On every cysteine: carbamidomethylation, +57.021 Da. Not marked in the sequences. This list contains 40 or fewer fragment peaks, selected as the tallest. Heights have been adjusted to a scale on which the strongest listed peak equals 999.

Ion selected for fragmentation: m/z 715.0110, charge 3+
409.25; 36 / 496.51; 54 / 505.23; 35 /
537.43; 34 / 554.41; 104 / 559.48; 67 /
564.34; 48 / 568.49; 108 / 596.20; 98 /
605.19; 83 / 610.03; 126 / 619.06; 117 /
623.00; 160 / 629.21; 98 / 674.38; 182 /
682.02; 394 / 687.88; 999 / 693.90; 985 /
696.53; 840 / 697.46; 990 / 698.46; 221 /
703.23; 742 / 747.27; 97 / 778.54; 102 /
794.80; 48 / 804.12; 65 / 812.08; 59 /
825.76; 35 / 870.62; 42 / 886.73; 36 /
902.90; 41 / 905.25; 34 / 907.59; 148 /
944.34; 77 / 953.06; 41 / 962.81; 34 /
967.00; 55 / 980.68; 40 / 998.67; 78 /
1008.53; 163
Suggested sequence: EELNREVAGHTEQLQM(ox)SR
Match confidence: almost certain, 99%
Competing matches: none
Precursor error: -0.6 ppm
Share of listed intensity explained: 20%
Bond coverage: 9 of 17
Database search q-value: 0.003
Precursor neutral mass: 2142.011 Da
Specificity: one end was not made by the enzyme
Residues whose order the peaks leave open: E1-L3, N4-V7, A8-G9, M16-R18
Explained peaks: y3 409.25; y4 537.43; y6 778.54; y7 907.59; y8 1008.53; y15++ 886.73; b7 870.62; b9 998.67; b10++ 568.49; b11++ 619.06; b13++ 747.27; b14++ 804.12; b9-H2O 980.68; b10-H2O++ 559.48; b11-H2O++ 610.03; b12-H2O++ 674.38; y16+++ or y11-NH3++ 629.21

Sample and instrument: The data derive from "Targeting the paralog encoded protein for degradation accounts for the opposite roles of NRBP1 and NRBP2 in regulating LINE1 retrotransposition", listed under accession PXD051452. The sample was prepared from Homo sapiens. Sample details: strain: MCF-7; material: cells; extract: immunoprecipitate, in-gel trypsin digest. The enzyme used for digestion was trypsin. Fragment m/z values are accurate only to about 0.5.